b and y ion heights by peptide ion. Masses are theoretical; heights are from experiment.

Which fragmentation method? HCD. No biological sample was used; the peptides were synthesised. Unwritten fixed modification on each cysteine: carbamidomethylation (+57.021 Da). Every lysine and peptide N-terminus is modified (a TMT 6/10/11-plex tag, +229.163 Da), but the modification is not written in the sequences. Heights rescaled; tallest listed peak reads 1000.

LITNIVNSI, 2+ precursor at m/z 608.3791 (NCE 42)
picco 132.102 int. 60 y1,
picco 219.134 int. 110 y2,
picco 333.177 int. 10 y3,
picco 343.254 int. 210 b1,
picco 456.338 int. 220 b2,
picco 557.386 int. 210 b3,
picco 671.429 int. 1000 b4,
picco 784.513 int. 330 b5,
picco 883.581 int. 50 b6

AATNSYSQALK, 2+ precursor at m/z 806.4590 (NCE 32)
picco 301.207 int. 410 b1,
picco 372.244 int. 350 b2,
picco 376.276 int. 1000 y1,
picco 473.292 int. 190 b3,
picco 489.360 int. 320 y2,
picco 560.397 int. 260 y3,
picco 587.335 int. 230 b4,
picco 674.367 int. 270 b5,
picco 688.456 int. 160 y4,
picco 775.488 int. 330 y5,
picco 837.430 int. 250 b6,
picco 924.462 int. 240 b7,
picco 938.551 int. 180 y6,
picco 1025.583 int. 230 y7,
picco 1052.521 int. 250 b8,
picco 1123.558 int. 420 b9,
picco 1236.642 int. 400 b10,
picco 1240.673 int. 290 y9,
picco 1311.711 int. 380 y10

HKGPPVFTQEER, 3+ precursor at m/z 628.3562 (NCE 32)
picco 175.119 int. 780 y1,
picco 304.162 int. 870 y2,
picco 362.747 int. 540 b2^2,
picco 367.229 int. 310 b1,
picco 391.258 int. 480 b3^2,
picco 439.784 int. 240 b4^2,
picco 488.311 int. 90 b5^2,
picco 503.254 int. 90 y8^2,
picco 537.845 int. 440 b6^2,
picco 551.780 int. 140 y9^2,
picco 611.379 int. 380 b7^2,
picco 661.903 int. 170 b8^2,
picco 725.932 int. 430 b9^2,
picco 758.920 int. 710 y11^2,
picco 781.508 int. 70 b3,
picco 790.453 int. 1000 b10^2,
picco 809.379 int. 260 y6,
picco 854.975 int. 560 b11^2,
picco 908.447 int. 90 y7,
picco 1005.500 int. 350 y8,
picco 1102.553 int. 210 y9,
picco 1159.574 int. 420 y10

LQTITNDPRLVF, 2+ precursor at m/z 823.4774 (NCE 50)
picco 166.086 int. 50 y1,
picco 265.155 int. 60 y2,
picco 343.254 int. 1000 b1,
picco 471.313 int. 850 b2,
picco 534.340 int. 70 y4,
picco 572.361 int. 400 b3,
picco 631.393 int. 700 y5,
picco 685.445 int. 80 b4,
picco 786.492 int. 30 b5,
picco 900.535 int. 20 b6,
picco 1015.562 int. 40 b7

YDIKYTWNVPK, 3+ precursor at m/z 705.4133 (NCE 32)
picco 376.276 int. 150 y1,
picco 393.234 int. 60 b1,
picco 473.328 int. 1000 y2,
picco 489.805 int. 80 b4^2,
picco 508.260 int. 240 b2,
picco 571.337 int. 160 b5^2,
picco 572.397 int. 120 y3,
picco 621.345 int. 40 b3,
picco 621.860 int. 270 b6^2,
picco 686.440 int. 170 y4,
picco 714.900 int. 220 b7^2,
picco 747.448 int. 70 y8^2,
picco 771.922 int. 590 b8^2,
picco 803.990 int. 260 y9^2,
picco 821.456 int. 550 b9^2,
picco 861.503 int. 70 y10^2,
picco 872.519 int. 90 y5,
picco 973.567 int. 60 y6

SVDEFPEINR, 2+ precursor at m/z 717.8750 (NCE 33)
picco 175.119 int. 600 y1,
picco 289.162 int. 80 y2,
picco 317.202 int. 320 b1,
picco 402.246 int. 480 y3,
picco 416.271 int. 160 b2,
picco 452.730 int. 30 y7^2,
picco 531.298 int. 1000 b3,
picco 660.340 int. 700 b4,
picco 775.410 int. 520 y6,
picco 807.409 int. 930 b5,
picco 904.452 int. 960 y7,
picco 1019.479 int. 320 y8,
picco 1033.504 int. 690 b7,
picco 1118.548 int. 230 y9,
picco 1146.588 int. 140 b8,
picco 1260.631 int. 190 b9

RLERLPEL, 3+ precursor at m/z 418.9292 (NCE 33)
picco 132.102 int. 1000 y1,
picco 193.639 int. 286 b1^2,
picco 314.703 int. 143 b3^2,
picco 358.197 int. 571 y3,
picco 392.753 int. 714 b4^2,
picco 449.295 int. 143 b5^2,
picco 562.343 int. 286 b7^2

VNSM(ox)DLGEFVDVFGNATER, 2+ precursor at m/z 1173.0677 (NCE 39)
picco 175.119 int. 393 y1,
picco 304.162 int. 71 y2,
picco 329.239 int. 524 b1,
picco 405.209 int. 60 y3,
picco 443.282 int. 310 b2,
picco 476.246 int. 71 y4,
picco 530.314 int. 202 b3,
picco 590.289 int. 48 y5,
picco 647.311 int. 143 y6,
picco 792.376 int. 143 b5,
picco 794.379 int. 155 y7,
picco 893.448 int. 1000 y8,
picco 905.460 int. 48 b6,
picco 962.481 int. 36 b7,
picco 1008.474 int. 143 y9,
picco 1091.524 int. 71 b8,
picco 1107.543 int. 71 y10,
picco 1254.611 int. 143 y11,
picco 1383.654 int. 60 y12,
picco 1440.675 int. 179 y13,
picco 1452.688 int. 36 b11,
picco 1553.759 int. 274 y14,
picco 1668.786 int. 48 y15

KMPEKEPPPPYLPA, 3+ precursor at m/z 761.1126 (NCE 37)
picco 187.108 int. 1000 y2,
picco 294.218 int. 20 b1^2,
picco 300.192 int. 40 y3,
picco 359.738 int. 40 b2^2,
picco 472.786 int. 20 b4^2,
picco 587.428 int. 130 b1,
picco 651.415 int. 100 b5^2,
picco 715.936 int. 310 b6^2,
picco 718.469 int. 90 b2,
picco 764.462 int. 390 b7^2,
picco 812.989 int. 100 b8^2,
picco 861.515 int. 30 b9^2,
picco 944.564 int. 40 b4,
picco 991.573 int. 30 b11^2,
picco 1301.822 int. 20 b5,
picco 1430.864 int. 80 b6,
picco 1527.917 int. 10 b7

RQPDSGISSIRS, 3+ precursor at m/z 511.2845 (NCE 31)
picco 106.050 int. 20 y1,
picco 193.639 int. 10 b1^2,
picco 257.669 int. 80 b2^2,
picco 363.708 int. 1000 b4^2,
picco 375.235 int. 10 y3,
picco 386.271 int. 10 b1,
picco 407.224 int. 50 b5^2,
picco 435.735 int. 40 b6^2,
picco 462.267 int. 70 y4,
picco 492.277 int. 60 b7^2,
picco 509.762 int. 10 y10^2,
picco 535.793 int. 40 b8^2,
picco 549.299 int. 190 y5,
picco 579.309 int. 170 b9^2,
picco 635.851 int. 90 b10^2,
picco 662.383 int. 30 y6,
picco 719.405 int. 90 y7,
picco 806.437 int. 370 y8,
picco 921.464 int. 10 y9,
picco 1018.516 int. 40 y10

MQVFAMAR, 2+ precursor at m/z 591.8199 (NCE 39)
picco 175.119 int. 1000 y1,
picco 246.156 int. 93 y2,
picco 361.211 int. 302 b1,
picco 377.197 int. 70 y3,
picco 448.234 int. 93 y4,
picco 489.269 int. 512 b2,
picco 588.338 int. 674 b3,
picco 595.302 int. 209 y5,
picco 694.370 int. 140 y6,
picco 735.406 int. 535 b4,
picco 806.443 int. 744 b5,
picco 822.429 int. 279 y7,
picco 937.484 int. 186 b6,
picco 1008.521 int. 116 b7

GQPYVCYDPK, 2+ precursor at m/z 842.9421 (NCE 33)
picco 287.192 int. 60 b1,
picco 376.276 int. 40 y1,
picco 415.250 int. 240 b2,
picco 473.328 int. 1000 y2,
picco 512.303 int. 10 b3,
picco 588.355 int. 20 y3,
picco 675.366 int. 60 b4,
picco 751.419 int. 10 y4,
picco 774.435 int. 60 b5,
picco 911.449 int. 30 y5,
picco 934.465 int. 20 b6,
picco 1212.556 int. 160 b8,
picco 1270.634 int. 30 y8